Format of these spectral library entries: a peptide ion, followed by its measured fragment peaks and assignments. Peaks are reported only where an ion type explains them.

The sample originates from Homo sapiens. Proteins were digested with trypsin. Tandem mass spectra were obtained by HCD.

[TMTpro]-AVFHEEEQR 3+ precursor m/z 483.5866
	110.07  1.000 "immonium H"
	120.08  0.351 "immonium F"
	158.09  0.036 "y1-NH3"
	175.12  0.166 "y1"
	267.11  0.044 "int(HE)"
	285.13  0.045 "int(FH)"
	286.15  0.042 "y2-NH3"
	303.18  0.219 "y2"
	305.22  0.069 "tag ion"
	348.26  0.030 "a1"
	376.25  0.280 "b1"
	380.23  0.049 "b4++"
	414.18  0.113 "y6++"
	432.22  0.076 "y3"
	447.32  0.052 "a2"
	475.32  0.406 "b2"
	487.72  0.038 "y7++"
	509.27  0.045 "b6++"
	543.25  0.031 "y4-H2O"
	561.26  0.191 "y4"
	573.79  0.026 "b7++"
	594.40  0.074 "a3"
	622.39  0.357 "b3"
	672.29  0.051 "y5-H2O"
	690.30  0.428 "y5"
	827.36  0.237 "y6"
	974.43  0.135 "y7"
	1073.50  0.036 "y8"
	1128.55  0.036 "b7-H2O"
Confidence in the match: very high

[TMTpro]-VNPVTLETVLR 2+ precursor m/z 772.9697
	158.09  0.206 "y1-NH3"
	175.12  1.000 "y1"
	271.18  0.130 "y2-NH3"
	298.18  0.129 "int(PVT)"
	305.22  0.317 "tag ion"
	376.29  0.423 "a1"
	387.27  0.104 "y3"
	404.28  0.518 "b1"
	488.32  0.530 "y4"
	518.33  0.612 "b2"
	617.36  0.114 "y5"
	714.45  0.145 "b4"
	1027.61  0.289 "y9"
	1141.66  0.312 "y10"
Confidence in the match: very high

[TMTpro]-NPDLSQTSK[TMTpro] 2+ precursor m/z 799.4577
	213.09  0.091 "int(PD)"
	305.22  0.251 "tag ion"
	326.17  0.058 "int(PDL)"
	391.26  0.172 "a1"
	413.20  0.037 "int(PDLS)"
	419.26  1.000 "b1"
	430.23  0.031 "int(LSQT)"
	451.32  0.204 "y1"
	516.32  0.037 "b2"
	538.35  0.239 "y2"
	631.34  0.505 "b3"
	639.40  0.321 "y3"
	716.42  0.044 "a4"
	744.42  0.184 "b4"
	750.43  0.059 "y4-NH3"
	767.46  0.127 "y4"
	790.95  0.049 "p-NH3++"
	813.45  0.058 "b5-H2O"
	831.46  0.175 "b5"
	836.48  0.042 "y5-H2O"
	854.49  0.308 "y5"
	931.52  0.047 "a6"
	941.51  0.039 "b6-H2O"
	959.51  0.129 "b6"
	967.57  0.299 "y6"
	1060.56  0.090 "b7"
	1082.61  0.046 "y7"
	1147.59  0.038 "b8"
	1161.65  0.056 "y8-H2O"
	1162.63  0.033 "y8-NH3"
	1179.65  0.486 "y8"
Confidence in the match: very high

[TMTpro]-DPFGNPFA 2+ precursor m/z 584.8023
	120.08  0.918 "immonium F"
	172.07  0.054 "int(GN)"
	212.10  0.046 "int(NP)"
	217.13  0.858 "int(PF-CO)"
	237.12  0.265 "y2"
	245.13  0.424 "int(PF)"
	305.22  0.145 "tag ion"
	334.18  0.315 "y3"
	416.19  0.036 "int(PFGN)"
	420.24  1.000 "b1"
	517.30  0.396 "b2"
	636.37  0.112 "a3"
	664.36  0.238 "b3"
	721.39  0.467 "b4"
	807.43  0.168 "a5"
	835.43  0.758 "b5"
Confidence in the match: high

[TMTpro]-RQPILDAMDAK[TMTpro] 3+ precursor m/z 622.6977
	305.22  0.173 "tag ion"
	451.32  0.654 "y1"
	461.32  0.116 "b1"
	514.31  1.000 "b6++"
	522.36  0.398 "y2"
	549.83  0.145 "b7++"
	572.35  0.340 "b2-NH3"
	590.83  0.327 "y8++"
	637.38  0.340 "y3"
	672.87  0.404 "b9++"
	768.43  0.086 "y4"
	782.48  0.108 "b4-NH3"
	839.46  0.202 "y5"
	1027.62  0.454 "b6"
	1098.67  0.104 "b7"
	1344.73  0.314 "b9"
Confidence in the match: very high